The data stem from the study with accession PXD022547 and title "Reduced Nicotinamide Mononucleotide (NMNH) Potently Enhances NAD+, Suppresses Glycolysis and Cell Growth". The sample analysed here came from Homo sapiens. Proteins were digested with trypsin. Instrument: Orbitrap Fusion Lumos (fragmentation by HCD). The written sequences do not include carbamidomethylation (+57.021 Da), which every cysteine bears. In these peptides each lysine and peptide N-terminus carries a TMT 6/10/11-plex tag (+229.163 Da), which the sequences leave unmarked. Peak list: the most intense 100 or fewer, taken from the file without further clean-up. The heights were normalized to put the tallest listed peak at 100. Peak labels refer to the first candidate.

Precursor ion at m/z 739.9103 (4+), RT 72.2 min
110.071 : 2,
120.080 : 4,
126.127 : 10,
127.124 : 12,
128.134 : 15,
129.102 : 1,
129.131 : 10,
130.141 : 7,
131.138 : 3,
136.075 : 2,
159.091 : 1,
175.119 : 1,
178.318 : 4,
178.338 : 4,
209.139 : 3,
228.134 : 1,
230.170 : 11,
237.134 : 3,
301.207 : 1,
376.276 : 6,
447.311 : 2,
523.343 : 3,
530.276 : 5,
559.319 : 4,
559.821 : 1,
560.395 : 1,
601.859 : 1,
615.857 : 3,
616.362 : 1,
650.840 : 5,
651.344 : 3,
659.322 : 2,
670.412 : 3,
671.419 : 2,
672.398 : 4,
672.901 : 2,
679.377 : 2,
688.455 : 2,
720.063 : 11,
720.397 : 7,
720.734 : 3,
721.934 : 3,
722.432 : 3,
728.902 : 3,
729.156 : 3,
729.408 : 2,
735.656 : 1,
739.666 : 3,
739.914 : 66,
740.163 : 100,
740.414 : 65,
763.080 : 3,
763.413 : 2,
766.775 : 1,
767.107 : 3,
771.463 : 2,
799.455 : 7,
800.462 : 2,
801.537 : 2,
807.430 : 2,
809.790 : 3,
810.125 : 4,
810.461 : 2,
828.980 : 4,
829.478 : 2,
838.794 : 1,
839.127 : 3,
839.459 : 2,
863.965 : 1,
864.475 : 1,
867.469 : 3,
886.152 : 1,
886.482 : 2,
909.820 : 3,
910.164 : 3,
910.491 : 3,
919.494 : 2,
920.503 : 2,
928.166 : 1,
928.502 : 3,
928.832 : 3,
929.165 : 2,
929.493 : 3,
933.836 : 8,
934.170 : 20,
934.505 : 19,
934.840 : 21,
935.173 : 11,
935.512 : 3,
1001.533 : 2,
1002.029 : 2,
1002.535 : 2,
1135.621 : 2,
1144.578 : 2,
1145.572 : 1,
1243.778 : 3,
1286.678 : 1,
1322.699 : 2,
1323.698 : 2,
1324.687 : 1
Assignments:
y1: 376.276
y2: 523.343
y3: 670.412
y4: 799.455
y7: 1144.578
y8^2+: 650.840
y11^2+: 807.430
y12^2+: 863.965
y13^2+: 920.503
y15^3+: 766.775
y16^3+: 809.790
y19^3+: 886.152
b1: 301.207
b4: 530.276
b5: 659.322
b7^2+: 559.319
b8^2+: 615.857
b9^2+: 672.398
b10^2+: 721.934
b11^2+: 771.463
b12^2+: 828.980
b16^3+: 720.063
b17^3+: 763.080
prec-NH3^4+: 735.656
prec^4+: 739.914
F immonium: 120.080
cleaved tag: 230.170
reporter ion: 126.127
reporter ion: 127.124
reporter ion: 128.134
reporter ion: 129.131
reporter ion: 130.141
reporter ion: 131.138
b7^2+ isotope: 559.821
b8^2+ isotope: 616.362
y8^2+ isotope: 651.344
y3 isotope: 671.419
b9^2+ isotope: 672.901
b16^3+ isotope: 720.397
b16^3+ 2nd isotope: 720.734
b10^2+ isotope: 722.432
prec^4+ isotope: 740.163
prec^4+ 2nd isotope: 740.414
b17^3+ isotope: 763.413
y15^3+ isotope: 767.107
y4 isotope: 800.462
y16^3+ isotope: 810.125
y16^3+ 2nd isotope: 810.461
b12^2+ isotope: 829.478
y19^3+ isotope: 886.482
y7 isotope: 1145.572
Sequences that fit:
1) AGGDETKLLVVDRETDEFFK (99%)
Calculated monoisotopic mass: 2955.6162 Da; Protein match: Na(+)/H(+) exchange regulatory cofactor NHE-RF1 (NHERF1, O14745); Protein positions: 221-240; Residues whose order the peaks leave open: G2-D4, T6-K7, E14-D16